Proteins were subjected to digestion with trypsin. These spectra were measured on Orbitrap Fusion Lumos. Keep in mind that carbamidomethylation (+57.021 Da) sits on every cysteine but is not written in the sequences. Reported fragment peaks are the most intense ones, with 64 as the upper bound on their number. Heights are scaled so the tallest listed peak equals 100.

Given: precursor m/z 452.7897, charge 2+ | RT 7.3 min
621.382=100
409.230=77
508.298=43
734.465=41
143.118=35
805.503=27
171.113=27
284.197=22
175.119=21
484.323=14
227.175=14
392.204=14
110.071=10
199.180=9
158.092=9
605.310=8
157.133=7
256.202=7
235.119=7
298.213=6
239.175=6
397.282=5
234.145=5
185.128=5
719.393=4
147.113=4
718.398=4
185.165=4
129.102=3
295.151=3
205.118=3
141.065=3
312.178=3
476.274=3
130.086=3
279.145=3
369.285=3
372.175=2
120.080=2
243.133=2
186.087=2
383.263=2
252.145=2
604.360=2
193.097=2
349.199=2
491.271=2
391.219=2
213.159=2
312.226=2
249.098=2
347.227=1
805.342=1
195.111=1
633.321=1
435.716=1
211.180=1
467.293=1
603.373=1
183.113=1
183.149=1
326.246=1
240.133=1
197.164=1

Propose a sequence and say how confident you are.
- VAILVPHR	very high

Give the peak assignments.
110.071 → H immonium
143.118 → a2
157.133 → internal AI-CO
158.092 → y1-NH3
171.113 → b2
175.119 → y1
185.128 → internal AI
185.165 → internal LV-CO
199.180 → internal IL-CO
213.159 → internal LV
227.175 → internal IL
235.119 → internal PH
256.202 → a3
284.197 → b3
295.151 → y2-NH3
298.213 → internal AIL
312.178 → y2
326.246 → internal ILV
369.285 → a4
391.219 → y3-H2O
392.204 → y3-NH3
397.282 → b4
409.230 → y3
491.271 → y4-NH3
508.298 → y4
604.360 → y5-NH3
621.382 → y5
734.465 → y6
805.503 → y7